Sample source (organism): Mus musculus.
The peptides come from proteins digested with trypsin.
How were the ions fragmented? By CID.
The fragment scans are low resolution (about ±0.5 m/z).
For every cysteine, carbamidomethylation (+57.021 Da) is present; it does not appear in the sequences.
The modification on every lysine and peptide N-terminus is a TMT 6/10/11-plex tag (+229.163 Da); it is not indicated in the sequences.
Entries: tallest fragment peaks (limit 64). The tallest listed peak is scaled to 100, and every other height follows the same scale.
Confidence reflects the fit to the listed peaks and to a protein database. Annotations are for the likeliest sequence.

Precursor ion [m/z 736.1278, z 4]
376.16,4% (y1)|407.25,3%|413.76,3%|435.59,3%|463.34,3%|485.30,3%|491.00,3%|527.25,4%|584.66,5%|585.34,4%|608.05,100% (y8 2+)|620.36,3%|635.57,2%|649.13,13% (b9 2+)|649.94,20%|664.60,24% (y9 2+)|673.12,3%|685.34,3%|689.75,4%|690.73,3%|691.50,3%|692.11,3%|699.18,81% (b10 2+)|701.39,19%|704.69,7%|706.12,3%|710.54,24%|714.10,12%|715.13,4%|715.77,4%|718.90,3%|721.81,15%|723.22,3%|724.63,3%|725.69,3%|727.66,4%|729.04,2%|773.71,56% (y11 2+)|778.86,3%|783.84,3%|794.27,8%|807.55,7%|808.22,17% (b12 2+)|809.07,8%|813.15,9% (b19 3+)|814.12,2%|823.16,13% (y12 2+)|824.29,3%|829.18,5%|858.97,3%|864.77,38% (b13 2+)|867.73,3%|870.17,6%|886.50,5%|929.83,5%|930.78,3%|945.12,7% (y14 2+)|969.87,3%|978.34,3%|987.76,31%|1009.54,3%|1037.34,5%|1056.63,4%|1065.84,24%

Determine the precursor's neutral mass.
With 1.00728 as the proton mass, (m/z − 1.00728) × 4 = 2940.482 Da.

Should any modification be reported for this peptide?
None to report.

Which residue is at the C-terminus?
Lysine (K)

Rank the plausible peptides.
HACVEVQDEVAFIPNDVHFEK
Match probability: 99%

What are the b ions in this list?
b9, b10, b12, b13 and b19.

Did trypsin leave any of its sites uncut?
No.